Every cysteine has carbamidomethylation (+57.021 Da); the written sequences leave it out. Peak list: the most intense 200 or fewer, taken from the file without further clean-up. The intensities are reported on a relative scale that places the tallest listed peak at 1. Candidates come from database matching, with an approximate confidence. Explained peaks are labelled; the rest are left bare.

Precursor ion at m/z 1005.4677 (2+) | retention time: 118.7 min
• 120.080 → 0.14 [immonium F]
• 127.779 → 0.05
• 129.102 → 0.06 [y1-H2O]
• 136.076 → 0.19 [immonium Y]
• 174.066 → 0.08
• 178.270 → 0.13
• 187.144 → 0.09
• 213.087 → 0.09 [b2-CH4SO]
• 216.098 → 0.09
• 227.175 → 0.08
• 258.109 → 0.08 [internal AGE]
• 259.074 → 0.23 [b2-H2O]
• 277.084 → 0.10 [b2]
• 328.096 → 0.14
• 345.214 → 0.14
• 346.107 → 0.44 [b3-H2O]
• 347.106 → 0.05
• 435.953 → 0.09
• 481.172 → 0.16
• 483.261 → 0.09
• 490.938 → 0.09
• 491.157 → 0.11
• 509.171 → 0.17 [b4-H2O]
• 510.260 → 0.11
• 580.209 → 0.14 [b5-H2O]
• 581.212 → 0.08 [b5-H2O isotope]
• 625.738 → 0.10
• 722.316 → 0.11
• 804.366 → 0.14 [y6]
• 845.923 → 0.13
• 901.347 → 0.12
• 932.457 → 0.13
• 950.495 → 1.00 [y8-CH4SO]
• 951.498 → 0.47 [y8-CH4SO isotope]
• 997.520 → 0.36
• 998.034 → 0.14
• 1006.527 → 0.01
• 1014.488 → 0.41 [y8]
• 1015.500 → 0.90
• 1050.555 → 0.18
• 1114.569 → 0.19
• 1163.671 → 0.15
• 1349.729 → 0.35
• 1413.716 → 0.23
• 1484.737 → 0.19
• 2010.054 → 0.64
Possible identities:
1. EM(+15.99)SYAGEIVPLSEM(+15.99)FFK (60%)

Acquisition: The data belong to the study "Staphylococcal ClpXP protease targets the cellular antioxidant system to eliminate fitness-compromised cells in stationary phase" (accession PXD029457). The sample originates from Staphylococcus aureus. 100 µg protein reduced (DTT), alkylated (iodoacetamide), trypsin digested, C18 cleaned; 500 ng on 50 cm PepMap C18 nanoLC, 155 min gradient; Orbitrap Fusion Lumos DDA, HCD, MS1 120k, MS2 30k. Enzyme: trypsin. The instrument in this experiment was Orbitrap Fusion Lumos.